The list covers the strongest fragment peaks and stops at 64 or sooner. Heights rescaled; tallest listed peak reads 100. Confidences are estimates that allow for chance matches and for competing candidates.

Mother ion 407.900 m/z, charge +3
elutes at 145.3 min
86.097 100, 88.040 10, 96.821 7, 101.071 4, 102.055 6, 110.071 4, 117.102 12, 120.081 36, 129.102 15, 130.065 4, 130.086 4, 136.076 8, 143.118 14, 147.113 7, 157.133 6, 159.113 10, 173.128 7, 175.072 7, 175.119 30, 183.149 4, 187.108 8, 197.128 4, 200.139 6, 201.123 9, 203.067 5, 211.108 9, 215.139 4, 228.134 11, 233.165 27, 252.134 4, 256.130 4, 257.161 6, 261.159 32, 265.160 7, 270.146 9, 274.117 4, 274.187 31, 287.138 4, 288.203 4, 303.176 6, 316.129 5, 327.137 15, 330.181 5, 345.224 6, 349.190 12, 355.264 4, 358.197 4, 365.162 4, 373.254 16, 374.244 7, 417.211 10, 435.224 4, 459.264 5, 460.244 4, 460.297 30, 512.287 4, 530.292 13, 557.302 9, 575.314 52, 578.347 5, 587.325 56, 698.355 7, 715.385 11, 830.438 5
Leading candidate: IFISSVDSVVR [near certain]
Modified residues: none; Calculated monoisotopic mass: 1220.6765 Da; Explained intensity: 54%; Neutral mass: 1220.678 Da; Order not fixed by the main ion series: I1-F2, S4-V6, D7-S8
Annotation: y(1) 175.119; y(2) 274.187; y(3) 373.254; y(5) 575.314; b(2) 261.159; b(3) 374.244; y(2)-NH3 257.161; y(5)-H2O 557.302; y(8)-H2O 830.438; b(5)-H2O 530.292; a(2) 233.165; int. SV-CO 159.113; int. IS-CO 173.128; int. SS 175.072; int. SV 187.108; int. IS 201.123; int. DS 203.067; int. FISS 435.224; Imm-L/I 86.097; Imm-D 88.040; Imm-F 120.081

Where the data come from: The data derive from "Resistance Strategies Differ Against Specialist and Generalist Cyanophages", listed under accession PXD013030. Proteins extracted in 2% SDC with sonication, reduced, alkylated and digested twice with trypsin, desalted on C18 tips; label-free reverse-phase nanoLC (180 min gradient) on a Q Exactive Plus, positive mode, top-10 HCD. Sample details: organism: Synechococcus; treatment: uninfected. Proteolytic enzyme: trypsin. Fragmented by HCD.